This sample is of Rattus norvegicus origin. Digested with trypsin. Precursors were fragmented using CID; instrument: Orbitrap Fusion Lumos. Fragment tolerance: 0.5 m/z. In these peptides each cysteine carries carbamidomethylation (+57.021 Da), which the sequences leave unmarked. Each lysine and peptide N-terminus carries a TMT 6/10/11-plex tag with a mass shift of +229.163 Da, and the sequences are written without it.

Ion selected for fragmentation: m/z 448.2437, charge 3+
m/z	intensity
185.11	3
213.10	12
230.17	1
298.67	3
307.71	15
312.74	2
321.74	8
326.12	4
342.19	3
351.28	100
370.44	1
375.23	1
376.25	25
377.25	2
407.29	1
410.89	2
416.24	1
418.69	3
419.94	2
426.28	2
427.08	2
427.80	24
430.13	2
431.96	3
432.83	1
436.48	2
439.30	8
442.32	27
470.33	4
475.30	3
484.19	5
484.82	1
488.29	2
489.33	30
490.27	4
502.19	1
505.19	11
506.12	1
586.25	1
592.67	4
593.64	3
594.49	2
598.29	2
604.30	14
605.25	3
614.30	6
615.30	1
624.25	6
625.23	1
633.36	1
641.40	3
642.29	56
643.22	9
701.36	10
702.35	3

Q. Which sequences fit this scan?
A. {"CDHPDIK": 0.99}

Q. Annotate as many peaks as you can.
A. b3^2 = 321.74, y4^2 = 351.28, y1 = 376.25, y1 isotope = 377.25, b5-H2O^2 = 418.69, y5^2 = 419.94, b5^2 = 427.80, precursor-H2O^3 = 442.32, b6^2 = 484.19, y2 = 489.33, y2 isotope = 490.27, b2 = 505.19, b2 isotope = 506.12, y3 = 604.30, y3 isotope = 605.25, a3 = 614.30, b3-H2O = 624.25, b3-H2O isotope = 625.23, b3 = 642.29, b3 isotope = 643.22, y4 = 701.36, y4 isotope = 702.35

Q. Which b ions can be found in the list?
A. b2, b3, b5 and b6.

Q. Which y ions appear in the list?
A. y1, y2, y3, y4 and y5.